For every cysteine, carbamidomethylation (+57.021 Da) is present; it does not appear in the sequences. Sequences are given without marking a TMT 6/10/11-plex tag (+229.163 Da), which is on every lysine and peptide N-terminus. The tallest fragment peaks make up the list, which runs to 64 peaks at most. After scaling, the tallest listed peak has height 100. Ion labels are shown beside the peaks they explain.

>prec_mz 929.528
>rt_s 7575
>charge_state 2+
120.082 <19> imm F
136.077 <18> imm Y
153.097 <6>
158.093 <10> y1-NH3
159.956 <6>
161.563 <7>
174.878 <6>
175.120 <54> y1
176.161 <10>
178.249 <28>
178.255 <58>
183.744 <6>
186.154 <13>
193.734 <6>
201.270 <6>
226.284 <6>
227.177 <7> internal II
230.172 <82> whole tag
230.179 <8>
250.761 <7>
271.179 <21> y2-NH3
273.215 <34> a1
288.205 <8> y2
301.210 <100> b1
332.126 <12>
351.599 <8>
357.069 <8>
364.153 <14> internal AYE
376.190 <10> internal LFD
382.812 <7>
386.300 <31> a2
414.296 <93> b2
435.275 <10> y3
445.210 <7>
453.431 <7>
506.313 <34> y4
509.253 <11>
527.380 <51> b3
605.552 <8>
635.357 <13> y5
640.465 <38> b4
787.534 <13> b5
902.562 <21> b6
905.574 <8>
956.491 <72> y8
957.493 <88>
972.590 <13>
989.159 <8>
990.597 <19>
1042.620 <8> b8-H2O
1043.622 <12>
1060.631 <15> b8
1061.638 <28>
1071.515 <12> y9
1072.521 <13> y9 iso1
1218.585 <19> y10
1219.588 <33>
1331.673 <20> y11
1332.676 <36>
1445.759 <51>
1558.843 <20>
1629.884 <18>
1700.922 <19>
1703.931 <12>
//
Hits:
1) AIILFDSAYEAFIR (confidence 99%)
PTMs: only the fixed ones; Formula: C86[13C]4H137N18[15N]O23; Theoretical neutral mass: 1857.0239 Da; Bond coverage: 12 of 13; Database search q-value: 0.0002; From protein: LL-diaminopimelate aminotransferase (dapL, Q18T09); Protein positions: 211-224; Stretches of unproven order: S7-A8

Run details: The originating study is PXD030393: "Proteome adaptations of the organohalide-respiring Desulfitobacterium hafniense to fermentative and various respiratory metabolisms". Biological source: Desulfitobacterium hafniense DCB-2. Sample details: strain: DCB-2; material: cells; extract: OFF-Gel peptide fraction; fraction: 02. The protein sample was treated with trypsin for digestion. Spectra were acquired by HCD fragmentation; the instrument was Orbitrap Fusion Lumos.